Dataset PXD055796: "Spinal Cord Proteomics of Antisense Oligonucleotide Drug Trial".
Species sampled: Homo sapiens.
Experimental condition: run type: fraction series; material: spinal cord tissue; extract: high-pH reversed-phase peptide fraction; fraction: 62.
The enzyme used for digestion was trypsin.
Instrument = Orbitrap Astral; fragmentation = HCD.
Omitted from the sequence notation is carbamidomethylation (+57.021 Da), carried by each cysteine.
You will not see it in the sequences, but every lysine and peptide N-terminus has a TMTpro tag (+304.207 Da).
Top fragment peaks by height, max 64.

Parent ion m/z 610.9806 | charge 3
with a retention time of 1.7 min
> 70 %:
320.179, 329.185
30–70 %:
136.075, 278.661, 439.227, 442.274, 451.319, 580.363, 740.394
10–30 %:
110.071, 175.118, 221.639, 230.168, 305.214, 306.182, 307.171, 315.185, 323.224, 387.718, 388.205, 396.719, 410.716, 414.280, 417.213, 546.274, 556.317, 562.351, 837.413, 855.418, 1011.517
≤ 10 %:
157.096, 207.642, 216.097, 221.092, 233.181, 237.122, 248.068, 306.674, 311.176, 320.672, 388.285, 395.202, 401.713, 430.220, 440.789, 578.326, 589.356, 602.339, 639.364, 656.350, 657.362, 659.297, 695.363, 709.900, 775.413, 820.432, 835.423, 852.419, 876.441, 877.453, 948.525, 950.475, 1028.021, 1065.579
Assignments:
m/z 451.319: y1 +K
m/z 580.363: y2 +E
m/z 740.394: y3 +C
m/z 855.418: y4 +D
m/z 1011.517: y6 +GV
m/z 442.274: b1 +H
m/z 221.639: b1^2
m/z 556.317: b2 +N
m/z 278.661: b2^2
m/z 657.362: b3 +T
m/z 329.185: b3^2
m/z 820.432: b4 +Y
m/z 410.716: b4^2
m/z 877.453: b5 +G
m/z 439.227: b5^2
m/z 546.274: b7^2 +VD
m/z 562.351: y2-H2O
m/z 837.413: y4-H2O
m/z 320.179: b3-H2O^2
m/z 320.672: b3-NH3^2
m/z 401.713: b4-H2O^2
m/z 430.220: b5-H2O^2
m/z 414.280: a1
m/z 157.096: internal GV
m/z 216.097: internal NT
m/z 221.092: internal YG
m/z 110.071: Imm-H
m/z 136.075: Imm-Y
m/z 305.214: whole tag
Ranking:
- HNTYGVDCEK: very strong
Modifications: only the fixed ones
Error: -1.5 ppm
Explained intensity: 70%
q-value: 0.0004
Protein match: Laminin subunit gamma-1 (LAMC1, P11047)
Protein positions: 309-318